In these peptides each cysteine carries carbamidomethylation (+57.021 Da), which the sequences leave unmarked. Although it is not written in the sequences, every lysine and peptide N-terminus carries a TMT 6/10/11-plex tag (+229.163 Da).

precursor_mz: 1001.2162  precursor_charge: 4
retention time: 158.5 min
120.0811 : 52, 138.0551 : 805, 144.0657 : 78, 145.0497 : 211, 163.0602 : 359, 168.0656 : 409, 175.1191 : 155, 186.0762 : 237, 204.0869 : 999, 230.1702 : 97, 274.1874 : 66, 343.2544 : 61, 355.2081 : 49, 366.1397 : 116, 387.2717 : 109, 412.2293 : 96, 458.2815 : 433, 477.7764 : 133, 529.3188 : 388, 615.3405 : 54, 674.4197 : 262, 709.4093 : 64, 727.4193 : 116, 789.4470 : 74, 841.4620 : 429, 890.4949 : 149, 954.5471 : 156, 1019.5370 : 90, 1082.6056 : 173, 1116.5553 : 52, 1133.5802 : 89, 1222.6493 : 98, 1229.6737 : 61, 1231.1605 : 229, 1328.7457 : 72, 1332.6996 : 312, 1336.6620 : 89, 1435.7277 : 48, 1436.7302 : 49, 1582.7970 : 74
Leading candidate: LDAPTNLQFVN[+1540.5285]ETDSTVLVR [90%]
Mods: an N-glycan of composition HexNAc2Hex7 on N11; Molecular formula: C163[13C]4H274N29[15N]O81; Intensity explained: 83%; Protein match: Fibronectin (FN1, P02751); Location: 997-1016; Residues whose order the peaks leave open: P4-T5, S15-V17
Labelled peaks: y1+ 175.1191; y2+ 274.1874; y3+ 387.2717; y6+ 674.4197; y7+ 789.4470; y8+ 890.4949; y9+ 1019.5370; y10+ 1133.5802; b1+ 343.2544; b2+ 458.2815; b3+ 529.3188; b5+ 727.4193; b6+ 841.4620; b7+ 954.5471; b8+ 1082.6056; b9+ 1229.6737; b10+ 1328.7457; y10-NH3+ 1116.5553; b5-H2O+ 709.4093; ox HexNAc fragment 138.0551; ox HexNAc fragment 144.0657; ox HexNAc-2H2O 168.0656; ox HexNAc-H2O 186.0762; ox HexNAc 204.0869; ox HexHexNAc 366.1397; Y0++ 1231.1605; Y1++ 1332.6996; F immonium 120.0811; whole tag 230.1702

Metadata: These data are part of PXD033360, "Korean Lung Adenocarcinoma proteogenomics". The sample material stems from Homo sapiens. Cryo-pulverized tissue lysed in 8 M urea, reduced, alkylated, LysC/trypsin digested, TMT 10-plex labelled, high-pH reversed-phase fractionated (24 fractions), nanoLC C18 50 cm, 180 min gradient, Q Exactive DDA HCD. Sample conditions: material: lung tissue; clinical group: never-smoker lung adenocarcinoma without EGFR or ALK alteration; extract: tryptic peptides, high-pH reversed-phase fraction, global proteome; fraction: 8. Peptides were generated by digestion with trypsin. Acquisition: HCD on Q Exactive.